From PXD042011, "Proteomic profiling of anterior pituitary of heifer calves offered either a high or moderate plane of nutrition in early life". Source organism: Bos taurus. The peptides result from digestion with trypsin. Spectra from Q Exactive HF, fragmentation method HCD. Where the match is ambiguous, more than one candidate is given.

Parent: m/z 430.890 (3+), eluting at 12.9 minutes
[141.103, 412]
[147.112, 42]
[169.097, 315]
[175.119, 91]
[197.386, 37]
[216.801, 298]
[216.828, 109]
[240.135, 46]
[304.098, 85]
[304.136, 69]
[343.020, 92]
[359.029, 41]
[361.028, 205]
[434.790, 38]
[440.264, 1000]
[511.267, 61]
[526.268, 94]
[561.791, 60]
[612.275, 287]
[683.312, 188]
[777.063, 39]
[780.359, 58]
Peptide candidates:
#1 APAPARDGDPAPR, 90%
Formula: C54H87N19O18 | Monoisotopic mass: 1289.6476 Da | Matched intensity: 63% | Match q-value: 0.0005 | Protein match: Protein tyrosine phosphatase receptor type N2 (PTPRN2, F1MDF8) | Location: 251-263 | Stretches of unproven order: A1-P2, P4-D9, P10-P12
Peak assignments: 440.264 [y4], 141.103 [a2], 169.097 [b2], 612.275 [PARDGD internal], 526.268 [y10^2+], 175.119 [y1], 561.791 [y11^2+], 240.135 [b3]